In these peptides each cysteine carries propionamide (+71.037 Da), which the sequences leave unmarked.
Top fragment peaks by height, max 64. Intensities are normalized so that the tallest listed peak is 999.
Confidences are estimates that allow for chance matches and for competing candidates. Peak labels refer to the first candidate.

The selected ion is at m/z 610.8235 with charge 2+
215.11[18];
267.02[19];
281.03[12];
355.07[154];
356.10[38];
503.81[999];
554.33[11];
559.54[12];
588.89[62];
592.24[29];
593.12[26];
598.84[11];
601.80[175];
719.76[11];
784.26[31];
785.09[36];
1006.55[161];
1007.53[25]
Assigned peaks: b2 = 215.11 | y8^2 = 503.81 | precursor-H2O^2 = 601.80 | y8 = 1006.55 | y8+i = 1007.53
Peptide matches:
- LTPEEYEIVK 60%

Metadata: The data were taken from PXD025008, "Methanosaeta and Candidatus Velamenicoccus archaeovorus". Digestion: trypsin. Run on LTQ Orbitrap Velos, fragmented with CID. Low-resolution MS/MS; allow 0.5 m/z on fragment masses.